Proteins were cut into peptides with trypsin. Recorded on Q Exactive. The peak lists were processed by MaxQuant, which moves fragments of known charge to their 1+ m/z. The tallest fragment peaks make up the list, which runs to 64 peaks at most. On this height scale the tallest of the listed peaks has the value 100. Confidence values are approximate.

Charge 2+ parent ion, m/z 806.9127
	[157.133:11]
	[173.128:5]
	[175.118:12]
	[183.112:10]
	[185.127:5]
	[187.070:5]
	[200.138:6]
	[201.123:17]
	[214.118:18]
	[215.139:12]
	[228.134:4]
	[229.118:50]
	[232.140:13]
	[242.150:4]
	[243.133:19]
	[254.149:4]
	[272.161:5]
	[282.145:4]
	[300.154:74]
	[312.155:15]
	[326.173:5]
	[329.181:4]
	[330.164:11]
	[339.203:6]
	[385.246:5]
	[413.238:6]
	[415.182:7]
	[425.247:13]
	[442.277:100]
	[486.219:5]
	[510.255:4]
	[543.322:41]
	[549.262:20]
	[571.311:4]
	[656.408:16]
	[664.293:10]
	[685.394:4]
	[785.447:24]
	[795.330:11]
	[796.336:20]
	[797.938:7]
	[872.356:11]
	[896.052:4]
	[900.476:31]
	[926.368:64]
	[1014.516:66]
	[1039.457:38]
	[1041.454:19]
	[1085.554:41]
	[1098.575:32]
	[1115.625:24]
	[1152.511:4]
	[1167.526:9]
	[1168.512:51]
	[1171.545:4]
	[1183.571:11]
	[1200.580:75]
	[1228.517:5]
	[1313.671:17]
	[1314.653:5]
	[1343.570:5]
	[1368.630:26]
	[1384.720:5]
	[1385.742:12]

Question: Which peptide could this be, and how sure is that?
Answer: LDALDANDELTPLGR
Estimated probability: 0.99

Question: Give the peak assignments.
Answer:
157.133	int. AL-CO
175.118	y1
185.127	int. AL
187.070	int. DA
201.123	a2
215.139	int. LT
229.118	b2
232.140	y2
243.133	int. EL
272.161	a3
282.145	b3-H2O
300.154	b3
385.246	a4
413.238	b4
415.182	int. DALD
425.247	y4-NH3
442.277	y4
510.255	b5-H2O
543.322	y5
656.408	y6
785.447	y7
900.476	y8
1014.516	y9
1085.554	y10
1171.545	b11
1200.580	y11
1313.671	y12

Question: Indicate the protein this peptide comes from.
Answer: ATP-dependent RNA helicase A (DHX9, Q08211), residues 839 to 853.

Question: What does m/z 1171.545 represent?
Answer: Assignment for m/z 1171.545: b11, i.e. the first 11 residues (LDALDANDELT), charge 1+.

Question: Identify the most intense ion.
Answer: m/z 442.277 represents y4, namely the last 4 residues (PLGR), charge 1+.